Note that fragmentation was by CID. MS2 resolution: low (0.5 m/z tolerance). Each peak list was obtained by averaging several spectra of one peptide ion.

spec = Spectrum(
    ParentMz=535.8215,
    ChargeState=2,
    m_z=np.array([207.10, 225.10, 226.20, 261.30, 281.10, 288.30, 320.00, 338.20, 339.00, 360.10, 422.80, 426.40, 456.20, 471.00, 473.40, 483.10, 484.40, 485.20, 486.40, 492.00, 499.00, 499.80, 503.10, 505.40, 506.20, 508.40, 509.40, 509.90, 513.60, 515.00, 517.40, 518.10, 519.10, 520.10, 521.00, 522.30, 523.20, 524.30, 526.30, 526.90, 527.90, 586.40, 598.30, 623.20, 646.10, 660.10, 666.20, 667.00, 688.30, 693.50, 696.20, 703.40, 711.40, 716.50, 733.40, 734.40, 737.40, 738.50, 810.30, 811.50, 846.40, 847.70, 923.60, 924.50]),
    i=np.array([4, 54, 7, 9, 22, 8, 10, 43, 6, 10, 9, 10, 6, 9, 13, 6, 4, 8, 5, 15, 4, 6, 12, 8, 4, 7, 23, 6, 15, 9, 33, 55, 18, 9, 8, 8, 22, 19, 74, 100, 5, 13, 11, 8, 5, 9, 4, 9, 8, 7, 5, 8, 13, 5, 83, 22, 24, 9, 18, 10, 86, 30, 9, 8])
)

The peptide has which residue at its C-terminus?
Lysine, written K.

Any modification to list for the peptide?
No, there is none to report.

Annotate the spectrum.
[(360.10, "y3+ +VNK"), (473.40, "y4+ +I"), (586.40, "y5+ +I"), (733.40, "y6+ +F"), (846.40, "y7+ +I"), (225.10, "b2+ +SH"), (338.20, "b3+ +I"), (485.20, "b4+ +F"), (598.30, "b5+ +I"), (711.40, "b6+ +I"), (924.50, "b8+ +VN"), (456.20, "y4-NH3+"), (716.50, "y6-NH3+"), (207.10, "b2-H2O+"), (693.50, "b6-H2O+"), (526.90, "parent-H2O++"), (734.40, "y6+ iso1")]

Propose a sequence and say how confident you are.
SHIFIIVNK
Reliability: 99%
Close rivals: -

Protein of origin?
Transmembrane GTPase fzo1 (fzo1, Q9USY7), residues 320 to 328.

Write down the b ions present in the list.
b2, b3, b4, b5, b6 and b8.